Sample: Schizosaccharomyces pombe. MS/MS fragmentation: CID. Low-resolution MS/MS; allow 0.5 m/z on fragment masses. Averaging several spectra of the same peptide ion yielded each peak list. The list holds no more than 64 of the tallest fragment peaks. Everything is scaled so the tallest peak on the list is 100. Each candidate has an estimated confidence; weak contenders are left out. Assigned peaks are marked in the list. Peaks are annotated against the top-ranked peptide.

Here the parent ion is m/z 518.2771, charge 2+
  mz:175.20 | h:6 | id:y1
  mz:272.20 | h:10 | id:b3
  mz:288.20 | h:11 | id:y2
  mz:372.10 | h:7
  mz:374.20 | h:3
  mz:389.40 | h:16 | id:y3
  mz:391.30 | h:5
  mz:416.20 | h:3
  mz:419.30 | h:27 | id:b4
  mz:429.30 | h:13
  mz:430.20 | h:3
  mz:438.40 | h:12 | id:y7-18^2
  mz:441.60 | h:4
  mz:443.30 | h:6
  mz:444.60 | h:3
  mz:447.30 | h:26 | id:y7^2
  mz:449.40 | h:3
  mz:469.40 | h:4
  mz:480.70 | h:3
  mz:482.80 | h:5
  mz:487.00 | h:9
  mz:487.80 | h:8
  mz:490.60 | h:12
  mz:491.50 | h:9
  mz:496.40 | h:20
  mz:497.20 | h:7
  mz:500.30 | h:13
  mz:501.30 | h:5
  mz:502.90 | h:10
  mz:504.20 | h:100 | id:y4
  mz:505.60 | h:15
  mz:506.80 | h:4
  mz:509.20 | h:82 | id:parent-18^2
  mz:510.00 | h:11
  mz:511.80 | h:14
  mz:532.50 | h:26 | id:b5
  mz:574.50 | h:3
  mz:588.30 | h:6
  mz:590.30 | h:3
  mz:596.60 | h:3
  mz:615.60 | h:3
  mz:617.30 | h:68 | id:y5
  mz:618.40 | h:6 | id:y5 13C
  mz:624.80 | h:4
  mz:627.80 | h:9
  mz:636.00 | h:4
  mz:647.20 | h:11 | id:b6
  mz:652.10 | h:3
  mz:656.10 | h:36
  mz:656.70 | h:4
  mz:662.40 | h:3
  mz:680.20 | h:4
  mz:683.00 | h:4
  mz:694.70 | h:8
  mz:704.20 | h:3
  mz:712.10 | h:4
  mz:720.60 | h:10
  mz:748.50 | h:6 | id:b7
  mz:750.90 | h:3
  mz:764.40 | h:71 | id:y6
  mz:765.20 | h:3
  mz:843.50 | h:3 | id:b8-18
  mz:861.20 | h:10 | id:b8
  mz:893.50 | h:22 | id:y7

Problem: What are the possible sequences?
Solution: AAEFIDTIR (confidence 99%)

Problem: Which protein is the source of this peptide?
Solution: Autophagy-related protein 101 (atg101, O13978), residues 64 to 72.